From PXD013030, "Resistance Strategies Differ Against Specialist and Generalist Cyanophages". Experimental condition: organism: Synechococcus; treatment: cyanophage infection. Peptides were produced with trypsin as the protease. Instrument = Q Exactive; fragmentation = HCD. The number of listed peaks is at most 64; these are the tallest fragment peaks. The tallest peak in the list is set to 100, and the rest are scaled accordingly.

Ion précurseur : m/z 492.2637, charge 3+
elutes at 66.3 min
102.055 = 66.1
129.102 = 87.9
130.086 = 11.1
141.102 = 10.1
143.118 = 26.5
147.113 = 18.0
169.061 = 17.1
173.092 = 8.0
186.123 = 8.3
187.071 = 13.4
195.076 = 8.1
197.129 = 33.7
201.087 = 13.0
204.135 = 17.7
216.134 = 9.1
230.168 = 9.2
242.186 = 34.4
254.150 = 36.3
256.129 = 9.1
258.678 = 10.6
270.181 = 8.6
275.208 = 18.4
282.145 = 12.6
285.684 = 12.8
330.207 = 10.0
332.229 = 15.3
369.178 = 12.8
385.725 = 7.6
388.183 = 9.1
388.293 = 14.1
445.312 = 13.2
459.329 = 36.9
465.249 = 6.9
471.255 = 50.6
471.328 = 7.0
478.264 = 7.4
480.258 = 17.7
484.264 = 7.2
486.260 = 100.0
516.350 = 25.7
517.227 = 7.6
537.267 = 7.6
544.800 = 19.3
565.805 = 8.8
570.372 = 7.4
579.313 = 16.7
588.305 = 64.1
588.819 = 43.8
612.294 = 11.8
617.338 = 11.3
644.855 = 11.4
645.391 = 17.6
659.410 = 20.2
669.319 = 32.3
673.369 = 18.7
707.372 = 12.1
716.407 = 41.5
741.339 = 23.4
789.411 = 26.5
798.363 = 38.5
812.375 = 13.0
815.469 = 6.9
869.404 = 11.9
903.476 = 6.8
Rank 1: EGISK(+57.02)DEAEALKK
How sure: 0.85
Also possible: none close
Calculated mass: 1473.7675 Da | Precursor error: +1.2 ppm | Backbone bonds with an ion: 9 of 12 | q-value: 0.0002 | Residues whose order the peaks leave open: I3-S4, D6-E7, A8-E9
Marked peaks:
- parent-H2O+++, 486.260
- y_1-H2O+, 129.102
- a_1+, 102.055
- b_7-H2O+, 798.363
- y_4+, 459.329
- int(LK), 242.186
- b_6-H2O+, 669.319
- y_6+, 659.410
- y_9++, 544.800
- y_12++, 673.369
- y_2+, 275.208
- y_1+, 147.113
- b_2-H2O+, 169.061
- y_10-H2O++, 579.313
- y_3+, 388.293
- b_2+, 187.071
- int(EA), 201.087
- y_5-H2O++, 285.684
- b_4-H2O+, 369.178
- b_3-H2O+, 282.145
- b_8-H2O+, 869.404
- y_11++, 644.855
- y_1-NH3+, 130.086
- y_6++, 330.207
- y_4++, 230.168
- int(SK(+57.02)D), 388.183
- int(EA-CO), 173.092
- int(SK(+57.02)DE), 517.227
- y_7-H2O++, 385.725
- y_8+, 903.476